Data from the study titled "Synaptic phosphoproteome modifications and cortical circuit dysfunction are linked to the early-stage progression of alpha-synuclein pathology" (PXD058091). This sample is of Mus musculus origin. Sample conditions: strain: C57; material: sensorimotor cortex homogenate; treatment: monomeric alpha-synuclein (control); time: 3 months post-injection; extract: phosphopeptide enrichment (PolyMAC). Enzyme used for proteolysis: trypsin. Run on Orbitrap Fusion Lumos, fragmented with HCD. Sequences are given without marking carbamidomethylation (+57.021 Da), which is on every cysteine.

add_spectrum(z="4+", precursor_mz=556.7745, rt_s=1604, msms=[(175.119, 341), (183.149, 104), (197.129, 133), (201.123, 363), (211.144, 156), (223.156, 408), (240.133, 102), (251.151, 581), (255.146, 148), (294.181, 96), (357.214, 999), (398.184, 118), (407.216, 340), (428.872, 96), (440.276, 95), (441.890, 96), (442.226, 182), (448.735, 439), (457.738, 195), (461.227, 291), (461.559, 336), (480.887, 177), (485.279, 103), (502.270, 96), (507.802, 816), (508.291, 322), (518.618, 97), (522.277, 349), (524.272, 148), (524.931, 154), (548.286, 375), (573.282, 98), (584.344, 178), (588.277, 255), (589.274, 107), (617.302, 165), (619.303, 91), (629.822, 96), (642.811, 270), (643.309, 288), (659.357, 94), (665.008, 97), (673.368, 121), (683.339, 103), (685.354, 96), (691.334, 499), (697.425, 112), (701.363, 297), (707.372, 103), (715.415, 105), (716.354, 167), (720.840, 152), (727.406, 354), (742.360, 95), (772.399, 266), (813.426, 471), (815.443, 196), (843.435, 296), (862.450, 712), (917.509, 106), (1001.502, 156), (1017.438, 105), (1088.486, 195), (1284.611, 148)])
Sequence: RQSESIAAPPVASEDMDKHR
Assignment confidence: 0.90
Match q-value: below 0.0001; Protein match: DmX-like protein 2 (Dmxl2, Q8BPN8); Species: Mus musculus; Stretches of unproven order: R1-S5, P10-V11, S13-D17, K18-H19
Fragment annotation: 691.334 -> y12++; 175.119 -> y1; 461.559 -> y12+++ isotope; 701.363 -> b6; 843.435 -> b8; 461.227 -> y12+++; 643.309 -> y11++ isotope; 642.811 -> y11++; 772.399 -> b7; 588.277 -> b5; 815.443 -> a8; 1088.486 -> y9; 1284.611 -> y11; 673.368 -> a6; 1017.438 -> y8; 240.133 -> internal AAP; 294.181 -> internal PPV; 428.872 -> y11+++; 440.276 -> y3